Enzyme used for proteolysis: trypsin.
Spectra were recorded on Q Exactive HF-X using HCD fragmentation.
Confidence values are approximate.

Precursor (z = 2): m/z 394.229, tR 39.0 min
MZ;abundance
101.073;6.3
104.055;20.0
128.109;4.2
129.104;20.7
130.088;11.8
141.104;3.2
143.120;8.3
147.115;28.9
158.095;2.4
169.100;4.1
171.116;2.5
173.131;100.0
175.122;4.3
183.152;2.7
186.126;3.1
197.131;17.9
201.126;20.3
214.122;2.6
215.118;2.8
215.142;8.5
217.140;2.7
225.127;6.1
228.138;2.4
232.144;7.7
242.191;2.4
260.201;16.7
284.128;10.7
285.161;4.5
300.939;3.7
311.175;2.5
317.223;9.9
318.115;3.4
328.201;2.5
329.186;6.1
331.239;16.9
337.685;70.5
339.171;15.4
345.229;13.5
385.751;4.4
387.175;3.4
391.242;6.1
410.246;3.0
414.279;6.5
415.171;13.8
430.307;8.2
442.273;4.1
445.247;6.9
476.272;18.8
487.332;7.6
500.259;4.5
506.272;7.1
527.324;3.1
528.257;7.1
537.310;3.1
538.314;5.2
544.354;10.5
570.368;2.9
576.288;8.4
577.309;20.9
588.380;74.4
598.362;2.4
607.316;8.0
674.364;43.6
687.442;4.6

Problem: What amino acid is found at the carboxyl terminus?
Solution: Lysine, written K.

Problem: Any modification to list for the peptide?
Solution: Modifications to report: none.

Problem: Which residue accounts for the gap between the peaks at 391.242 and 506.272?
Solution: Gap 115.030: aspartate (D), residue mass 115.027.

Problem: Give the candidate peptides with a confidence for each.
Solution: IPADMLK
Confidence: 0.99

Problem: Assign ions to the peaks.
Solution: [(147.115, "y1+"), (260.201, "y2+"), (391.242, "y3+"), (506.272, "y4+"), (577.309, "y5+"), (674.364, "y6+"), (337.685, "y6++"), (528.257, "b5+"), (129.104, "y1-H2O+"), (130.088, "y1-NH3+"), (242.191, "y2-H2O+"), (183.152, "a2+"), (500.259, "a5+"), (284.128, "int PAD"), (318.115, "int ADM"), (415.171, "int PADM"), (104.055, "imm. M")]
Probably mixed in: TVTGLGLK/2 at m/z 394.75, with b2+ 201.126, y3+ 317.223, y4+ 430.307, y5+ 487.332, y6+ 588.380